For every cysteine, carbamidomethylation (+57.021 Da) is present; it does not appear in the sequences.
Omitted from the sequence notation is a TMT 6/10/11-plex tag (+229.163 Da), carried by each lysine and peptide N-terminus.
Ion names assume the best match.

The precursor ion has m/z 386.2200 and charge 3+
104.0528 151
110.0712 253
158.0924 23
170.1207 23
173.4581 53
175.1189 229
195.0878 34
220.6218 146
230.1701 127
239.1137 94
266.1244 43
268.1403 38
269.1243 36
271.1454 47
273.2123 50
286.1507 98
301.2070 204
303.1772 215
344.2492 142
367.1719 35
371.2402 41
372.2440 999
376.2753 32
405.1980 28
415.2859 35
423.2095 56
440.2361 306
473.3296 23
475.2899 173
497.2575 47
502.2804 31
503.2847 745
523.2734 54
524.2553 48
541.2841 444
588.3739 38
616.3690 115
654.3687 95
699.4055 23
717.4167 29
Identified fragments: 175.12 (y1 +R); 303.18 (y2 +Q); 440.24 (y3 +H); 220.62 (y3 2+); 541.28 (y4 +T); 271.15 (y4 2+); 654.37 (y5 +I); 301.21 (b1 +A); 372.24 (b2 +A); 503.28 (b3 +M); 616.37 (b4 +I); 717.42 (b5 +T); 158.09 (y1-NH3); 286.15 (y2-NH3); 423.21 (y3-NH3); 523.27 (y4-H2O); 524.26 (y4-NH3); 699.41 (b5-H2O); 273.21 (a1); 344.25 (a2); 475.29 (a3); 588.37 (a4); 239.11 (internal-TH); 266.12 (internal-HQ); 367.17 (internal-THQ); 104.05 (M immonium); 110.07 (H immonium); 230.17 (intact tag)
Matches:
  AAMITHQR (0.99)
Mods: only the fixed ones | Molecular formula: C46[13C]4H86N15[15N]O13S | Precursor error: -0.3 ppm | Intensity explained: 92% | Bond coverage: 7 of 7 | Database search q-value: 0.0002 | Taxon: Homo sapiens | Observed mass: 1155.638 Da | Order not shown by the fragments: none

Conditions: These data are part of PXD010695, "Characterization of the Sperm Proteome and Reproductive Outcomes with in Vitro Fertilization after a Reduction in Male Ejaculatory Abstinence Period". The origin of the sample is Homo sapiens. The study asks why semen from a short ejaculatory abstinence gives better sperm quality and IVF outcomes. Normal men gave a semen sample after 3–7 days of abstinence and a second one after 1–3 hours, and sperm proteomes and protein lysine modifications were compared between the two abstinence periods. Experimental condition: material: sperm from semen; clinical group: normal. Cleavage enzyme: trypsin. Precursors were fragmented using HCD; instrument: Orbitrap Fusion.